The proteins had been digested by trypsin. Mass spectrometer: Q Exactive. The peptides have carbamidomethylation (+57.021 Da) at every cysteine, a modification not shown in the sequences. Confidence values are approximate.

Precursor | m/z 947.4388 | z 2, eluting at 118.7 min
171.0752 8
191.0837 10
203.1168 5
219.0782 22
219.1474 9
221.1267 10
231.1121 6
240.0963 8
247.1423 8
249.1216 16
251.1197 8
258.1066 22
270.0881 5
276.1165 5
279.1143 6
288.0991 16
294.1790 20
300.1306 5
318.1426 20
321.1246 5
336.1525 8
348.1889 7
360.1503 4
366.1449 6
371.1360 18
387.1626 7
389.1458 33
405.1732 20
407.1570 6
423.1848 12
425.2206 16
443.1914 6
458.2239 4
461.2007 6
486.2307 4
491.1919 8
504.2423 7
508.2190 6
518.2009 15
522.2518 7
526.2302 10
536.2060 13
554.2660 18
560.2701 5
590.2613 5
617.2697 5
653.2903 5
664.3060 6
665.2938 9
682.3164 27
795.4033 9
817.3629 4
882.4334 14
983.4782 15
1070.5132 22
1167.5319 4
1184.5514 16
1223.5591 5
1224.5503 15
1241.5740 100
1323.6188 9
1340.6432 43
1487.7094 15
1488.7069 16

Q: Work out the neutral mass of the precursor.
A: M = (m/z − 1.00728) × 2 = 1892.863 Da.

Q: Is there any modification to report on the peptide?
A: No, nothing to report.

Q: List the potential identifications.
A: MSSTFVGNSTSIQEMFK (confidence 0.99)

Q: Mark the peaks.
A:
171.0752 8 ?
191.0837 10 a2
203.1168 5 ?
219.0782 22 b2
219.1474 9 internal-FV-CO
221.1267 10 internal-TF-CO
231.1121 6 internal-TF-H2O
240.0963 8 internal-QE-H2O
247.1423 8 internal-FV
249.1216 16 internal-TF
251.1197 8 internal-MF-CO
258.1066 22 internal-QE
270.0881 5 ?
276.1165 5 internal-SST
279.1143 6 internal-MF
288.0991 16 b3-H2O
294.1790 20 y2
300.1306 5 ?
318.1426 20 internal-STF-H2O
321.1246 5 ?
336.1525 8 internal-STF
348.1889 7 internal-TFV
360.1503 4 internal-GNST
366.1449 6 ?
371.1360 18 ?
387.1626 7 ?
389.1458 33 b4-H2O
405.1732 20 ?
407.1570 6 b4
423.1848 12 internal-SSTF
425.2206 16 y3
443.1914 6 ?
458.2239 4 internal-SIQE
461.2007 6 ?
486.2307 4 ?
491.1919 8 ?
504.2423 7 ?
508.2190 6 ?
518.2009 15 ?
522.2518 7 ?
526.2302 10 ?
536.2060 13 ?
554.2660 18 y4
560.2701 5 ?
590.2613 5 ?
617.2697 5 ?
653.2903 5 b6
664.3060 6 y5-H2O
665.2938 9 y5-NH3
682.3164 27 y5
795.4033 9 y6
817.3629 4 ?
882.4334 14 y7
983.4782 15 y8
1070.5132 22 y9
1167.5319 4 y10-NH3
1184.5514 16 y10
1223.5591 5 y11-H2O
1224.5503 15 y11-NH3
1241.5740 100 y11
1323.6188 9 y12-NH3
1340.6432 43 y12
1487.7094 15 y13
1488.7069 16 y13 iso1